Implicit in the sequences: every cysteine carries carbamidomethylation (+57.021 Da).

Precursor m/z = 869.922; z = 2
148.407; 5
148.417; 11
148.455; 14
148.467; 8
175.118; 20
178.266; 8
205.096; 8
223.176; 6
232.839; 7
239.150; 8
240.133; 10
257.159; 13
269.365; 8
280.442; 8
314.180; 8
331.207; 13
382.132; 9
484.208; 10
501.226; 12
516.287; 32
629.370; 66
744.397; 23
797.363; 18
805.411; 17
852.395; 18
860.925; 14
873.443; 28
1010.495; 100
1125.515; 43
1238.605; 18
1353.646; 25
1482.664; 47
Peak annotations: 175.118 = y1+ | 331.207 = y3+ | 516.287 = y5+ | 629.370 = y6+ | 744.397 = y7+ | 873.443 = y8+ | 1010.495 = y9+ | 1125.515 = y10+ | 1238.605 = y11+ | 1353.646 = y12+ | 1482.664 = y13+ | 257.159 = b2+ | 501.226 = b4+ | 314.180 = y3-NH3+ | 797.363 = y14-NH3++ | 239.150 = b2-H2O+ | 240.133 = b2-NH3+ | 484.208 = b4-NH3+ | 382.132 = internal-DHE
First choice: KQEDIDHEDIGQGVR - near certain, 99%
Chemical formula: C71H115N23O28
Intensity explained: 79%
Backbone bonds with an ion: 11 of 14
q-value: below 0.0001
Residues the ladder does not order: K1-Q2, G11-Q12, G13-V14

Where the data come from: Recorded for this sample: organism: Cuerna striata; material: spermatostyles (pooled from several males); extract: SDS-PAGE gel slice, in-gel tryptic digest; fraction: gel slice 2. Enzymatic digestion was performed using trypsin. The instrument used was Orbitrap Fusion Lumos.